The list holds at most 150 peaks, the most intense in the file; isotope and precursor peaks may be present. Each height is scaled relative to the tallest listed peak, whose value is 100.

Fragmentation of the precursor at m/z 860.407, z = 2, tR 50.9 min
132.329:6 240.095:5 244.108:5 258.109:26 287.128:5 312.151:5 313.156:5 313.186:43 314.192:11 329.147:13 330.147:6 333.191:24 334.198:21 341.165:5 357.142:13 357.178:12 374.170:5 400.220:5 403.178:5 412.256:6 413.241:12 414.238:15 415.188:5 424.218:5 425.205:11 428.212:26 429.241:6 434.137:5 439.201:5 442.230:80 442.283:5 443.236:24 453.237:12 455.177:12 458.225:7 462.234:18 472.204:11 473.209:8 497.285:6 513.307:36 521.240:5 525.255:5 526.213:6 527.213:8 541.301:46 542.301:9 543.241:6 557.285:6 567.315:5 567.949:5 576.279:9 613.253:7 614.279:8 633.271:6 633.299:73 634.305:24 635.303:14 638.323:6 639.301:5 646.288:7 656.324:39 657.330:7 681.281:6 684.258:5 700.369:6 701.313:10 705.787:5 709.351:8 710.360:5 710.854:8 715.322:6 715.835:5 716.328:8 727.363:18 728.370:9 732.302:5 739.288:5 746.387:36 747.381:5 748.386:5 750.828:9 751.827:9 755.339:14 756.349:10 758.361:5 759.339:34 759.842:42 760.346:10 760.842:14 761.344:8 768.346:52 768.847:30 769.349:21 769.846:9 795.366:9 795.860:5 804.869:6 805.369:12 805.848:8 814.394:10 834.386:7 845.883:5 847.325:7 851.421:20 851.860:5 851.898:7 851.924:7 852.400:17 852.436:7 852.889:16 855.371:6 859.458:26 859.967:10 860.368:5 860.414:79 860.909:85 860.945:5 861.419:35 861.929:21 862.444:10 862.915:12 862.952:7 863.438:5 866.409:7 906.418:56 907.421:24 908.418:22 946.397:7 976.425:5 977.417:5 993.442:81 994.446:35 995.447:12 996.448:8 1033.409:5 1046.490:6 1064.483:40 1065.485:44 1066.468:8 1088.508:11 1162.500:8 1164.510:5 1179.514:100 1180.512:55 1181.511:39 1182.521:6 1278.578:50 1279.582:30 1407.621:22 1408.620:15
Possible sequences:
1) IAQEVDASC[+57.0215]LGNEWK [99%]
Mods: carbamidomethylation on C9
Calculated mass: 1718.7934 Da
Cleavages seen: 12 of 14
Neutral mass: 1718.799 Da
Matched peaks:
mz,ion
258.109,QE internal
313.186,b3
314.192,b3 iso1
329.147,AQE internal
333.191,y2
357.178,QEV internal
414.238,a4
424.218,b4-H2O
425.205,b4-NH3
428.212,AQEV internal
434.137,DASC[+57.0215] internal
442.230,b4
443.236,b4 iso1
462.234,y3
472.204,QEVD internal
541.301,b5
542.301,b5 iso1
576.279,y4
633.299,y5
634.305,y5 iso1
635.303,y5 iso2
638.323,b6-H2O
639.301,b6-NH3
656.324,b6
657.330,b6 iso1
709.351,b7-H2O
710.360,b7-H2O iso1
727.363,b7
728.370,b7 iso1
746.387,y6
759.339,y13-H2O++
759.842,y13-NH3++
760.346,y13-NH3++ iso1
760.842,y13-NH3++ iso2
761.344,y13-NH3++ iso3
768.346,y13++
768.847,y13++ iso1
769.349,y13++ iso2
769.846,y13++ iso3
814.394,b8
851.898,prec-NH3++
906.418,y7
907.421,y7 iso1
908.418,y7 iso2
976.425,y8-NH3
993.442,y8
994.446,y8 iso1
995.447,y8 iso2
996.448,y8 iso3
1064.483,y9
1065.485,y9 iso1
1162.500,y10-NH3
1179.514,y10
1180.512,y10 iso1
1181.511,y10 iso2
1182.521,y10 iso3
1278.578,y11
1279.582,y11 iso1
1407.621,y12
1408.620,y12 iso1

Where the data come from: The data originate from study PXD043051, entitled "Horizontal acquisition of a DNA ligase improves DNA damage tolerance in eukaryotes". Sample species: Adineta vaga. Sample conditions: material: whole animal soluble protein extract. Protein cleavage by trypsin. Data acquired on timsTOF Pro.